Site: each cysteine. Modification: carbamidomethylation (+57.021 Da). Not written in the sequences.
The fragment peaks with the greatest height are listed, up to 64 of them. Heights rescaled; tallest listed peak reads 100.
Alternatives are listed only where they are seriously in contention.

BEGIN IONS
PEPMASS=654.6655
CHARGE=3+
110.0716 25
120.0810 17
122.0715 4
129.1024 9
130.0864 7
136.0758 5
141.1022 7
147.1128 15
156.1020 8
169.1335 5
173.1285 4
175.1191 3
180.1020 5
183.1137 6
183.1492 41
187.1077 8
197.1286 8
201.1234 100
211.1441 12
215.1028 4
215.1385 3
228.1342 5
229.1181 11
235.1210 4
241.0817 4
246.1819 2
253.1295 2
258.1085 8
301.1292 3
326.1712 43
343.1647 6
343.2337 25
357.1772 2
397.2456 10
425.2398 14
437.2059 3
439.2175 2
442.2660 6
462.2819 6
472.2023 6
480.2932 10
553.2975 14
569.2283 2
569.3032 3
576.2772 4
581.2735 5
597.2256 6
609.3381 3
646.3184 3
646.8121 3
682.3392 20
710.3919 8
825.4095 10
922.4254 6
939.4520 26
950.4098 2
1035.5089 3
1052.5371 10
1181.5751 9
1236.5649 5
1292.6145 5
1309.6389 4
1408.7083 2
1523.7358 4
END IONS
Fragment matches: 147.1128 -> y1 | 246.1819 -> y2 | 343.2337 -> y3 | 480.2932 -> y4 | 609.3381 -> y5 | 825.4095 -> y7 | 939.4520 -> y8 | 1052.5371 -> y9 | 1181.5751 -> y10 | 1309.6389 -> y11 | 1408.7083 -> y12 | 1523.7358 -> y13 | 229.1181 -> b2 | 326.1712 -> b3 | 129.1024 -> y1-H2O | 130.0864 -> y1-NH3 | 462.2819 -> y4-H2O | 922.4254 -> y8-NH3 | 1035.5089 -> y9-NH3 | 1292.6145 -> y11-NH3 | 646.3184 -> y11-H2O++ | 646.8121 -> y11-NH3++ | 201.1234 -> a2 | 169.1335 -> internal-PV-CO | 183.1492 -> internal-IP-CO | 187.1077 -> internal-DV-CO | 197.1286 -> internal-PV | 211.1441 -> internal-IP | 215.1028 -> internal-DV | 228.1342 -> internal-VQ | 235.1210 -> internal-HP | 258.1085 -> internal-QE | 357.1772 -> internal-VQE | 425.2398 -> internal-PIDV | 472.2023 -> internal-DVQE | 553.2975 -> internal-PIDVQ | 682.3392 -> internal-PIDVQE | 110.0716 -> immonium H
Proposed sequence: DIPIDVQEINDTEHPVK
Estimated confidence: 0.99
Alternatives: n/a
Mods: none
Formula: C85H136N22O31
Mass error: +0.2 ppm
Bond coverage: 14 of 16
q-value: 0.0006
Neutral mass: 1960.975 Da
Order taken from the database: D1-I2, D11-T12

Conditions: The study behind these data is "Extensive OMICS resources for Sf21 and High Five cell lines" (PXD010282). Species listed for the study: Spodoptera frugiperda and Trichoplusia ni. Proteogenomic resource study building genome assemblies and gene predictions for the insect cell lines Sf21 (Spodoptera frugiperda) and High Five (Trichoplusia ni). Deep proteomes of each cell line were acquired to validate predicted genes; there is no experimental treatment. Sample conditions: strain: Sf21; material: cells; extract: tryptic peptides, high pH reversed-phase prefractionated; method: MaxQuant Andromeda peak list, HCD FTMS. Protein digestion was performed with trypsin. Multiply charged fragments may be listed at their singly charged m/z, since the data were charge-deconvoluted.